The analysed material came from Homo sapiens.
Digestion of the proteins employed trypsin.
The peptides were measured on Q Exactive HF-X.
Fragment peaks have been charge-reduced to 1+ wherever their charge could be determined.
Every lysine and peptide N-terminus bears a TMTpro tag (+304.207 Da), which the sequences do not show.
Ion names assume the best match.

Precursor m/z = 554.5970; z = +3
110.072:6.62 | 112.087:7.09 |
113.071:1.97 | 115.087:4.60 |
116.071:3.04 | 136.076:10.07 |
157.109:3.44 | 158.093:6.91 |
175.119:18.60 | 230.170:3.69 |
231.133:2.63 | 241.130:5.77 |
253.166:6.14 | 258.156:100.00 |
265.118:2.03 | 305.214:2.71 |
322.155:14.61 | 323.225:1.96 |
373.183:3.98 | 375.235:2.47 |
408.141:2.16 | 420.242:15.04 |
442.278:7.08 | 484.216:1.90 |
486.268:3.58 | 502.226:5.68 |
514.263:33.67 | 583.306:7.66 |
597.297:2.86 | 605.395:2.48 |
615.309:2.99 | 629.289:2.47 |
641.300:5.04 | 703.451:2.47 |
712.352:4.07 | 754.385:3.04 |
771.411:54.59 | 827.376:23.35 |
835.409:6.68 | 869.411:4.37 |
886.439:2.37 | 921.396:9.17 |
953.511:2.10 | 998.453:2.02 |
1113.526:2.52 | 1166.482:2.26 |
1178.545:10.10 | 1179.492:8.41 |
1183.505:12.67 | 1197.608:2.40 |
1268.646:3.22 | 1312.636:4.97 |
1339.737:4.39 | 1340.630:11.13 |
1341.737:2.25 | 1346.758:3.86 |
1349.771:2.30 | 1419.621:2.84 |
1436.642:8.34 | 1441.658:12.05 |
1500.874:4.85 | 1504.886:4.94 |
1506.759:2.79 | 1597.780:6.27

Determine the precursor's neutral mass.
1660.769 Da = 3 × (m/z − 1.00728).

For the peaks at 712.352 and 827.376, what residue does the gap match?
The separation is 115.024, consistent with aspartate (D) at residue mass 115.027.

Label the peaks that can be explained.
175.119 is y1, 322.155 is y2, 835.409 is y6, 420.242 is b1, 583.306 is b2, 712.352 is b3, 827.376 is b4, 1340.630 is b8, 157.109 is y1-H2O, 158.093 is y1-NH3, 258.156 is y2-CH4SO, 373.183 is y3-CH4SO, 502.226 is y4-CH4SO, 771.411 is y6-CH4SO, 886.439 is y7-CH4SO, 1178.545 is y9-CH4SO, 1312.636 is a8, 408.141 is internal-YED, 514.263 is internal-EDLR, 112.087 is R-NH3 immonium, 136.076 is Y immonium, 305.214 is intact tag

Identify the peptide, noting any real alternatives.
DYEDLREDM[+15.9949]R
Estimated confidence: very strong
Lower-ranked matches: -

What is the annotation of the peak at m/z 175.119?
m/z 175.119: y1, the last residue (R), charge 1+.

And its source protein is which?
Laminin subunit gamma-1 (LAMC1, P11047), residues 1306 to 1315.